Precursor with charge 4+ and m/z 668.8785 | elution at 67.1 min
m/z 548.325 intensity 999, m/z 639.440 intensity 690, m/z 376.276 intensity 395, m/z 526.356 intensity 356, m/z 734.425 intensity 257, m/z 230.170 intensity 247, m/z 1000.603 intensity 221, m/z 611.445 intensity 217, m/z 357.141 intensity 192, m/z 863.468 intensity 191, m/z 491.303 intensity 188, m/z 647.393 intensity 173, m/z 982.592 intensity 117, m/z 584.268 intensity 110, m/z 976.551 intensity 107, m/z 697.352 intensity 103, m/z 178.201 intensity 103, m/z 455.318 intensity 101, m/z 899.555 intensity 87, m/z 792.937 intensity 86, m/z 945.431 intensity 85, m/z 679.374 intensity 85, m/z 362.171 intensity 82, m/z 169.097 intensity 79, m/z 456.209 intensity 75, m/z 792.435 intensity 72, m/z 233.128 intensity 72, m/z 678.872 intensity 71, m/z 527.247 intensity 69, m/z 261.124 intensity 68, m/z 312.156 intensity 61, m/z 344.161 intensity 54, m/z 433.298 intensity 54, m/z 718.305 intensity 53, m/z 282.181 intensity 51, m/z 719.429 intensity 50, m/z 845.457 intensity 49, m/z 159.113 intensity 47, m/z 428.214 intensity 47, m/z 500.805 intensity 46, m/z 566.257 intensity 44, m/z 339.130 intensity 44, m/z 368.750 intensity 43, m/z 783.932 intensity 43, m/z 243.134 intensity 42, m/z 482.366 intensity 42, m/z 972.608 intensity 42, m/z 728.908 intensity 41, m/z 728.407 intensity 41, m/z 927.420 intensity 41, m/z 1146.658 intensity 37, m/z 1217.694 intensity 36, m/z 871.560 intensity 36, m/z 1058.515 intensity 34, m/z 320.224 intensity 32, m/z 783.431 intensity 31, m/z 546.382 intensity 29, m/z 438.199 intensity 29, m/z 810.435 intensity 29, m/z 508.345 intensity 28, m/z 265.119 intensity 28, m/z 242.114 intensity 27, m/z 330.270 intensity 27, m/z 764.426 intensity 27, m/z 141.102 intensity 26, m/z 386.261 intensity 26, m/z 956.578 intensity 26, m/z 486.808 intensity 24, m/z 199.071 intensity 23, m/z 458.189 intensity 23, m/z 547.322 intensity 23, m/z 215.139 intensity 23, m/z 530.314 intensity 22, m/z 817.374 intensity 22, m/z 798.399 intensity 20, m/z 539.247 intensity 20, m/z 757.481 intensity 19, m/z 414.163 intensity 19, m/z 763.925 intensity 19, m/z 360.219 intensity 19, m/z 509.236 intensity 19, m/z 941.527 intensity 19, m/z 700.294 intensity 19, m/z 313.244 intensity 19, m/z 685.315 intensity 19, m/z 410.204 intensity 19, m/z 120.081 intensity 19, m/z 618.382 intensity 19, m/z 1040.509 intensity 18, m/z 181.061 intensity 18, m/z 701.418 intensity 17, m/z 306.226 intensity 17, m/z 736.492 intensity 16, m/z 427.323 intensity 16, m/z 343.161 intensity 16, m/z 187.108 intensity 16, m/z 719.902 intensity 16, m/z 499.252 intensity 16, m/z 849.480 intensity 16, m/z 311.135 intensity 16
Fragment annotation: 548.33 -> y3+; 639.44 -> b4+; 376.28 -> y1+; 526.36 -> b3+; 734.43 -> y5+; 230.17 -> whole tag; 1000.60 -> b7+; 611.45 -> a4+; 357.14 -> internal PGSD; 863.47 -> y6+; 491.30 -> y2+; 647.39 -> y4+; 982.59 -> b7-H2O+; 976.55 -> y7+; 455.32 -> b2+; 899.56 -> b6+; 792.94 -> b14++ isotope; 679.37 -> b11++ isotope; 362.17 -> internal PYT; 169.10 -> internal PA; 456.21 -> internal PGSDV; 792.44 -> b14++; 233.13 -> internal PY-CO; 678.87 -> b11++; 527.25 -> internal PGSDVA; 261.12 -> internal PY; 344.16 -> internal PYT-H2O; 282.18 -> internal PAL; 845.46 -> y6-H2O+; 159.11 -> internal SV-CO; 500.81 -> b7++; 368.75 -> b5++; 783.93 -> b14-H2O++ isotope; 243.13 -> internal IE; 972.61 -> a7+; 728.91 -> b12++ isotope; 728.41 -> b12++; 1146.66 -> y9+; 1217.69 -> y10+; 871.56 -> a6+; 320.22 -> b4++; 783.43 -> b14-H2O++; 508.35 -> b3-H2O+; 265.12 -> internal YT; 242.11 -> internal PGS; 330.27 -> a1+; 764.43 -> b13++ isotope; 141.10 -> internal PA-CO; 215.14 -> internal IE-CO; 530.31 -> y3-H2O+; 763.93 -> b13++; 736.49 -> b5+; 427.32 -> a2+; 343.16 -> internal TPGS; 187.11 -> internal SV
Match: K[+229.1629]PALPYTPGSDVAGIIESVGDK[+229.1629] - almost certain, 98%
Elemental formula: C115[13C]8H200N26[15N]2O37
Mass error: +0.4 ppm
Bond coverage: 17 of 21
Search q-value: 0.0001
Taxon: Mus musculus
Measured neutral mass: 2671.485 Da
Order not fixed by the main ion series: K1-P2, P8-D11

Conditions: Biological source: Mus musculus. Sample conditions: run type: fraction series; material: liver; genotype: Hlcs floxed; time: 24 h fasted; tmt mix: eGFP-injected control and iCre-injected Hlcs liver knockout; fraction: 4. Peptides were produced with trypsin as the protease. Instrument: Orbitrap Fusion Lumos; fragmentation: HCD.